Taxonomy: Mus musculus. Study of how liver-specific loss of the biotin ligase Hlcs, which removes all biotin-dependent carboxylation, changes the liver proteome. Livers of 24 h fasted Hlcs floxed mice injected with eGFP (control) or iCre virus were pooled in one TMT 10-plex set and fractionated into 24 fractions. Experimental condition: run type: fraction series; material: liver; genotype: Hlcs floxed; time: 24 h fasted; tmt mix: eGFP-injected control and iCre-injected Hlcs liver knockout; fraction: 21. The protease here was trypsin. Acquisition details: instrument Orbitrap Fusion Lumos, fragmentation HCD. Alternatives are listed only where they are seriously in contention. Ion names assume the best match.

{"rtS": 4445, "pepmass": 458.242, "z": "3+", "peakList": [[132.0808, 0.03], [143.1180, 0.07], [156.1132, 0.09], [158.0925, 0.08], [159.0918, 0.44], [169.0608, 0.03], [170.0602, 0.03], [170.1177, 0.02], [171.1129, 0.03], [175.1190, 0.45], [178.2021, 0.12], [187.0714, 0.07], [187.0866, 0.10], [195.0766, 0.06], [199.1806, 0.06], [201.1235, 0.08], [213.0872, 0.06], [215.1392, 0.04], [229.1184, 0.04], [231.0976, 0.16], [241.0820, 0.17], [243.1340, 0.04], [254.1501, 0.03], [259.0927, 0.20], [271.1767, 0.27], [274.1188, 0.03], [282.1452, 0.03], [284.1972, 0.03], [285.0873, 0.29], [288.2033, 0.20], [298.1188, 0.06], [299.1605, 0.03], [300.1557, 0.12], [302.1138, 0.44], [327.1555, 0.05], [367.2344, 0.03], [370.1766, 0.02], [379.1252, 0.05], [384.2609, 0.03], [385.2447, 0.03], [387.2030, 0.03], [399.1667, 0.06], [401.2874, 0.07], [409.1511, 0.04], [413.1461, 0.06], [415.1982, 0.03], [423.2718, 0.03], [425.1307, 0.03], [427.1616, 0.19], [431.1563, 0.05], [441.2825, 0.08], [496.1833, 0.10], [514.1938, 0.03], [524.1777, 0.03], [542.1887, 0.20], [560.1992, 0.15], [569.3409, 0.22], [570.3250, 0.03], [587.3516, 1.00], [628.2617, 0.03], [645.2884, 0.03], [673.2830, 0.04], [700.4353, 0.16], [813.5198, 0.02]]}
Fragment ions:
  175.1190 y1 +R
  288.2033 y2 +I
  401.2874 y3 +L
  587.3516 y5 +EG
  700.4353 y6 +I
  813.5198 y7 +I
  259.0927 b2 +EE
  560.1992 b4 +WD
  673.2830 b5 +I
  158.0925 y1-NH3
  271.1767 y2-NH3
  384.2609 y3-NH3
  441.2825 y4-NH3
  569.3409 y5-H2O
  570.3250 y5-NH3
  241.0820 b2-H2O
  427.1616 b3-H2O
  542.1887 b4-H2O
  231.0976 a2
  645.2884 a5
  143.1180 int GL-CO
  169.0608 int EG-H2O
  171.1129 int GL
  187.0714 int EG
  201.1235 int DI-CO
  215.1392 int IE-CO
  229.1184 int DI
  243.1340 int IE
  274.1188 int WD-CO
  282.1452 int IEG-H2O
  284.1972 int GLI
  300.1557 int IEG
  302.1138 int WD
  413.1461 int EWD-H2O
  415.1982 int WDI
  431.1563 int EWD
  159.0918 immonium W
Putative IDs:
1) EEWDIIEGLIR: high
PTMs: none; Chemical formula: C62H97N15O20; Matched intensity: 78%; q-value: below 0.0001; Protein match: 2,4-dienoyl-CoA reductase [(3E)-enoyl-CoA-producing], mitochondrial (Decr1, Q9CQ62); Protein positions: 320-330; Protein's organism: Mus musculus